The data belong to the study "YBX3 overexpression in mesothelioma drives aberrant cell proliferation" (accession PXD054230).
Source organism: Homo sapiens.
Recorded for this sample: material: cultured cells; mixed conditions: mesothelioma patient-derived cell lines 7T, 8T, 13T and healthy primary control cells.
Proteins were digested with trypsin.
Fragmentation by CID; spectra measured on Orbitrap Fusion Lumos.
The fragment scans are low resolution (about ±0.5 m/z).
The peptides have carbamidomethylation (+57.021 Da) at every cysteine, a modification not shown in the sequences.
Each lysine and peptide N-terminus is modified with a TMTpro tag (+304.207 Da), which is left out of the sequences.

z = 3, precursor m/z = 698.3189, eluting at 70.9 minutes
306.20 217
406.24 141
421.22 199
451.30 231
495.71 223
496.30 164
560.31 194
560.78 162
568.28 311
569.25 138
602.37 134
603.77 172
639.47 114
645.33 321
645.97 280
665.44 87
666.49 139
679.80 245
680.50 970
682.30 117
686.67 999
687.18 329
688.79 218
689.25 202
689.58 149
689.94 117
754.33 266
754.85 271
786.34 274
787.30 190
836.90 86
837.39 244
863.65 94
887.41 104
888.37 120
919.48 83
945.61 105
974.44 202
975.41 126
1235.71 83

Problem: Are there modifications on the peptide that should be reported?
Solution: No modification to report.

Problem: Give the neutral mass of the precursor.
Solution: Subtract 1.00728 from the m/z and multiply the result by 3: 2091.935 Da.

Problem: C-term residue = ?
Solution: The residue is arginine (R).

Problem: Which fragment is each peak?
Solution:
306.20 → y2 +MR
421.22 → y3 +D
568.28 → y4 +F
786.34 → y6 +SM
887.41 → y7 +T
974.44 → y8 +S
645.33 → y11++ +DAE
406.24 → b1 +T
602.37 → b3 +PV
919.48 → b6 +SDD
560.31 → b8++ +AE
603.77 → b9++ +S
837.39 → b13++
682.30 → y5-NH3
754.33 → b12-H2O++
569.25 → y4 iso1
975.41 → y8 iso1

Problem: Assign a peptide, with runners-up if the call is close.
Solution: TPVSDDAESTSMFDMR
Reliability: almost certain, 99%

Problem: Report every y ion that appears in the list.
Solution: y2, y3, y4, y6, y7, y8 and y11.

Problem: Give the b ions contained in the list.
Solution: b1, b3, b6, b8, b9 and b13.